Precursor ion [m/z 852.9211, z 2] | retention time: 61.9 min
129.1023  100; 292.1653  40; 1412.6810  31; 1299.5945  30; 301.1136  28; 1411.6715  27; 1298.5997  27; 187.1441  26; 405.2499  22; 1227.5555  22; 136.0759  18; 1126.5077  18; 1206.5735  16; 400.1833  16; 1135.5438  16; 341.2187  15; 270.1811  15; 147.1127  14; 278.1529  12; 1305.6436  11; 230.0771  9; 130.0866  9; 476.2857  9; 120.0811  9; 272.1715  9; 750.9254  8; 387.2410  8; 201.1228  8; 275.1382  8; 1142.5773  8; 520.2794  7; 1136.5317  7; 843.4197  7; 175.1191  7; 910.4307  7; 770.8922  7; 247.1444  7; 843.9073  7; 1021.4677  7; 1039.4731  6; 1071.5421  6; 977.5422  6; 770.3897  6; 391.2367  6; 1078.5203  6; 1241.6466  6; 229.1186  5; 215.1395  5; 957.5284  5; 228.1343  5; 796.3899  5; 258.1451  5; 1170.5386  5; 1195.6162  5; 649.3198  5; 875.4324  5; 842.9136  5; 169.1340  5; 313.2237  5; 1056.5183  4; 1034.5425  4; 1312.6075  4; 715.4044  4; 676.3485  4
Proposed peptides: {"NDAVVAGGGAIEM(ox)ELSR": "probable"}
Elemental formula: C69H117N21O27S | Monoisotopic mass: 1703.8148 Da | Precursor error: +7.5 ppm | Intensity explained: 18% | Bond coverage: 7 of 16 | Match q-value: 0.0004 | Source protein: T-complex protein 1 subunit eta (A0A7M6UCQ1) | Location: 401-417 | Taxon: Nasonia vitripennis | Residues whose order the peaks leave open: N1-D2, G8-S16
Peak assignments:
129.1023  100 none; 292.1653  40 none; 1412.6810  31 none; 1299.5945  30 none; 301.1136  28 b3; 1411.6715  27 none; 1298.5997  27 none; 187.1441  26 none; 405.2499  22 none; 1227.5555  22 none; 136.0759  18 none; 1126.5077  18 none; 1206.5735  16 y12; 400.1833  16 b4; 1135.5438  16 y11; 341.2187  15 none; 270.1811  15 none; 147.1127  14 none; 278.1529  12 none; 1305.6436  11 y13; 230.0771  9 b2; 130.0866  9 none; 476.2857  9 none; 120.0811  9 none; 272.1715  9 none; 750.9254  8 none; 387.2410  8 none; 201.1228  8 none; 275.1382  8 none; 1142.5773  8 y12-CH4SO; 520.2794  7 none; 1136.5317  7 none; 843.4197  7 none; 175.1191  7 y1; 910.4307  7 none; 770.8922  7 none; 247.1444  7 none; 843.9073  7 precursor-H2O²⁺; 1021.4677  7 none; 1039.4731  6 none; 1071.5421  6 y11-CH4SO; 977.5422  6 none; 770.3897  6 none; 391.2367  6 none; 1078.5203  6 y10; 1241.6466  6 y13-CH4SO; 229.1186  5 none; 215.1395  5 none; 957.5284  5 none; 228.1343  5 none; 796.3899  5 none; 258.1451  5 none; 1170.5386  5 none; 1195.6162  5 none; 649.3198  5 none; 875.4324  5 y7-H2O; 842.9136  5 none; 169.1340  5 none; 313.2237  5 none; 1056.5183  4 none; 1034.5425  4 none; 1312.6075  4 none; 715.4044  4 none; 676.3485  4 none
Probable second peptide in the scan: YKLATSENFEELMK (2+, m/z 851.92): 147.1127 is y1, 278.1529 is y2, 292.1653 is b2, 391.2367 is y3, 405.2499 is b3, 476.2857 is b4, 520.2794 is y4, 649.3198 is y5, 796.3899 is y6, 910.4307 is y7, 1039.4731 is y8, 1126.5077 is y9, 1227.5555 is y10, 1298.5997 is y11, 1312.6075 is b11, 1411.6715 is y12

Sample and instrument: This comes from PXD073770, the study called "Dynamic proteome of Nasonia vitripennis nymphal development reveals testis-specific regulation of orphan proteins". Organism of origin: Nasonia vitripennis. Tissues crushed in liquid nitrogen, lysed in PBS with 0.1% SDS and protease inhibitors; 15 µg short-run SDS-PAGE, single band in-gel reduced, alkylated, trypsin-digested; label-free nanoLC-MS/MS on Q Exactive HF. enzyme=trypsin. Spectra were acquired on Q Exactive HF.